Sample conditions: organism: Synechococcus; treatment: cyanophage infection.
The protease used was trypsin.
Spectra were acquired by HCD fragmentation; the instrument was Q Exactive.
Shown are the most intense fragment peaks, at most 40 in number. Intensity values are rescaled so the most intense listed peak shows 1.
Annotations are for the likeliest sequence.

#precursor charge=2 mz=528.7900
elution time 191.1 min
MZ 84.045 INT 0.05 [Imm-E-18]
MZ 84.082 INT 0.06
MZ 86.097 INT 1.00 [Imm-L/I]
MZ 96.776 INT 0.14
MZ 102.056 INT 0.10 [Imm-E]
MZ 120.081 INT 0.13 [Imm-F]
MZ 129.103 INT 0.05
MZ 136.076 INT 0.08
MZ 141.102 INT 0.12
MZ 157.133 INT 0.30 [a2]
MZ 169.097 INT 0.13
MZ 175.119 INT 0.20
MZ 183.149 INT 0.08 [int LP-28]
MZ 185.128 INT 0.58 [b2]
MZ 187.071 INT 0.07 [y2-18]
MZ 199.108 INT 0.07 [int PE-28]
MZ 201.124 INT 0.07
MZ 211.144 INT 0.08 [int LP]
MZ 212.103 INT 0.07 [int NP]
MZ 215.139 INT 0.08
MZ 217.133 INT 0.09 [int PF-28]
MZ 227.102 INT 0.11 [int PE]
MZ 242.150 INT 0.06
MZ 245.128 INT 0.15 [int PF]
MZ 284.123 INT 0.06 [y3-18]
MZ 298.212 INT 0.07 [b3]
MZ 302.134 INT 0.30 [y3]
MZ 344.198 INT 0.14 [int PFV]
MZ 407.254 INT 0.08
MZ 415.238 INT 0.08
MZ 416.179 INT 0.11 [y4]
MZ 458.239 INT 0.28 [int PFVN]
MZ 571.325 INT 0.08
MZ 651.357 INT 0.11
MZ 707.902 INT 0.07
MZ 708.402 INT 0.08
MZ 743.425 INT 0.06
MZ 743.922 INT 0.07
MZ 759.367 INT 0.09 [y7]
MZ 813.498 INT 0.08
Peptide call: ALLPFVNPEG
Confidence: good, 85%
Calculated mass: 1055.5651 Da; Error: +0.3 ppm; Intensity explained: 70%; Backbone bonds with an ion: 4 of 9; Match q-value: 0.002; Specificity: one end was not made by the enzyme; Order taken from the database: A1-L2, P4-V6, P8-G10